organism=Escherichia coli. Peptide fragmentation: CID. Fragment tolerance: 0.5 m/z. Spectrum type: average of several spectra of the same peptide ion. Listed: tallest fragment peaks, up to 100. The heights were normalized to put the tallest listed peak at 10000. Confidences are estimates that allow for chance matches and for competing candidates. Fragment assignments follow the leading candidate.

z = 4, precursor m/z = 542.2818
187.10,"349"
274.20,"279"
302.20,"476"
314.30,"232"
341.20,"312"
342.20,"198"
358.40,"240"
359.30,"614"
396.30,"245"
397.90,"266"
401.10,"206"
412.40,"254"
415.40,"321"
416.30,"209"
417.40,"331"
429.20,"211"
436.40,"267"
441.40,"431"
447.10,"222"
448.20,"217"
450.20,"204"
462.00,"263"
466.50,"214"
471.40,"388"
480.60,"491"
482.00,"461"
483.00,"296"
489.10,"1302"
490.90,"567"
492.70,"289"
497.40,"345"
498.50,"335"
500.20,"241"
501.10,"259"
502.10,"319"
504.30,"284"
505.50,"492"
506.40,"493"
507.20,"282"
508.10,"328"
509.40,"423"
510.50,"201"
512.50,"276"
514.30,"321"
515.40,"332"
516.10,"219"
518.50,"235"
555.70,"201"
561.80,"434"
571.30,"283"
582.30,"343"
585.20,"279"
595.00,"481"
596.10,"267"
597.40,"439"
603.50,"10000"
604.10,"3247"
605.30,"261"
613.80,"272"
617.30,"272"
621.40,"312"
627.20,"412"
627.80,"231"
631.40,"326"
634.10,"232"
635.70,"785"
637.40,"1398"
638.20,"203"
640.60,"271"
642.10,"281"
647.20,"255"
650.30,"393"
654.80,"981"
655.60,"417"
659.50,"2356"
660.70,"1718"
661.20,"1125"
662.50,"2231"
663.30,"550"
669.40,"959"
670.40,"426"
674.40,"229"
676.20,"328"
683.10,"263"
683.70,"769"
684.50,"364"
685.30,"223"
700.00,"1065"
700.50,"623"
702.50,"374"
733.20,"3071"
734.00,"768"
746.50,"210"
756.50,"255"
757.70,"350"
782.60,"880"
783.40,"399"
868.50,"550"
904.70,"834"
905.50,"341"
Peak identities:
659.50 y11++
733.20 y12++
489.10 y12+++
782.60 y13++
904.70 y15++
637.40 y16+++
359.30 b4+
603.50 b6+
702.50 b7+
ID: GEATPFVM[Oxidation]ELPVYHVPHVK
Confidence: 99%
Modifications: oxidation on M8
Monoisotopic mass: 2165.0979 Da
Matched intensity: 35%
Bond coverage: 5 of 18
Source protein: Fe(2+) transporter FeoB (feoB, P33650)
Position in protein: 480-498
Organism: Escherichia coli
Order not shown by the fragments: G1-A3, P5-F6, E9-K19